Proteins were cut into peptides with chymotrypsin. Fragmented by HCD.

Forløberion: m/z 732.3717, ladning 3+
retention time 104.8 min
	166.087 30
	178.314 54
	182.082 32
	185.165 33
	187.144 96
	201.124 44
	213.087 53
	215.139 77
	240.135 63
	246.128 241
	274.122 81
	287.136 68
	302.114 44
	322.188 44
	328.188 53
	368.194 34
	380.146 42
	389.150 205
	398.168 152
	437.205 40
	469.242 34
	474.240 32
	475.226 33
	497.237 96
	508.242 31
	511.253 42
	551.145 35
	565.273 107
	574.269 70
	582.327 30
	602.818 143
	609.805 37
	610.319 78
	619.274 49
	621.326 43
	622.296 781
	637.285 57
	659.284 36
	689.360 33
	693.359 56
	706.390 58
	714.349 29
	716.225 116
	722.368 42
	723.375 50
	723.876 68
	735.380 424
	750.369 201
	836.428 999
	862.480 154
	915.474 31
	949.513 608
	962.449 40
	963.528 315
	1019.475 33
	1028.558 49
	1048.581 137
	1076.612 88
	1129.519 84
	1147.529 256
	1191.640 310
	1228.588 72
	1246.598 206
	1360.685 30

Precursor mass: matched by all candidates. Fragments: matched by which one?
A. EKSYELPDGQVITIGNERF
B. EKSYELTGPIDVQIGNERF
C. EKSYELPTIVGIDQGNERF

Choice A (EKSYELPDGQVITIGNERF). A count of matched b and y ions gives 18 for A, 10 for B and 8 for C.

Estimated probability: 0.99
Fragment assignments:
  166.087 y1
  322.188 y2
  565.273 y4
  622.296 y5
  735.380 y6
  368.194 y6++
  836.428 y7
  949.513 y8
  1048.581 y9
  723.375 y13++
  689.360 y18+++
  508.242 b4
  637.285 b5
  750.369 b6
  962.449 b8
  1019.475 b9
  1147.529 b10
  574.269 b10++
  1246.598 b11
  240.135 b2-H2O
  619.274 b5-H2O
  1129.519 b10-H2O
  1228.588 b11-H2O
  187.144 internal IT-CO
  213.087 internal PD
  215.139 internal IT
  380.146 internal SYE
  398.168 internal PDGQ
  497.237 internal PDGQV
  610.319 internal PDGQVI
  723.876 y13++ isotope